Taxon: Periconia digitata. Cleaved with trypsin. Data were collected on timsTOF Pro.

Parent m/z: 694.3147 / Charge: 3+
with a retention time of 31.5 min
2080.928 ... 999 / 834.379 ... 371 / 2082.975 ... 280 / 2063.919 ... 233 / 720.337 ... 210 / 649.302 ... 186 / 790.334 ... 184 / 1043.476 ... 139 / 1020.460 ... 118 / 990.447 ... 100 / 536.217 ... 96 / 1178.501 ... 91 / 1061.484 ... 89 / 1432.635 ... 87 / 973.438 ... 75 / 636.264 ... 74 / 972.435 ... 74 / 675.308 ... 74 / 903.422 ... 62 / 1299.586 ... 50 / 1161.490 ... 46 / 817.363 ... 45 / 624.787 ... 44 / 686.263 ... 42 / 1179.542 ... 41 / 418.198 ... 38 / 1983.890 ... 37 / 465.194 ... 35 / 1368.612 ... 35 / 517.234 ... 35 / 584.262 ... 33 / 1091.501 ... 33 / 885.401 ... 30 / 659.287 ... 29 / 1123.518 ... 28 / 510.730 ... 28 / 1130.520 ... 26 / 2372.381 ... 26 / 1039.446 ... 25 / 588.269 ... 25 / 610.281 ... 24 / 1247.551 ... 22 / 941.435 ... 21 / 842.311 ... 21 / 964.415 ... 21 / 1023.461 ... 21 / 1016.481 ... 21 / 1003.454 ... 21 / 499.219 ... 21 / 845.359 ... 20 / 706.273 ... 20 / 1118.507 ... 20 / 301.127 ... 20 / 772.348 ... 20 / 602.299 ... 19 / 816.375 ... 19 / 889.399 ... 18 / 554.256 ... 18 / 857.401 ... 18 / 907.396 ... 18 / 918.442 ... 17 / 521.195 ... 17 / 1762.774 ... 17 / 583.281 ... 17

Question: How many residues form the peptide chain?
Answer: Length: 19 residues.

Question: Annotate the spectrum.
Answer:
internal WN 301.127
b5-H2O 499.219
y8(2+) 510.730
b5 517.234
y4 536.217
b6 588.269
y5 649.302
b7 675.308
y6 720.337
b8 790.334
y7-H2O 816.375
y7-NH3 817.363
y7 834.379
b9-H2O 885.401
b9 903.422
b10-H2O 972.435
b10-NH3 973.438
b10 990.447
y8 1020.460
b11-H2O 1043.476
b11 1061.484
y9 1091.501
y10-NH3 1161.490
b12 1247.551
b14 1432.635
y16-NH3 1762.774
y18 1983.890
parent 2080.928

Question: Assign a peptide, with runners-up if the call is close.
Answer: PGFSQASDLSAWNALQDHH (secure)

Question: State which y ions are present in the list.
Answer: y4, y5, y6, y7, y8, y9 and y18.

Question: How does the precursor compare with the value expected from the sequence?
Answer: Theoretical m/z 694.3206; mass error -8.4 ppm.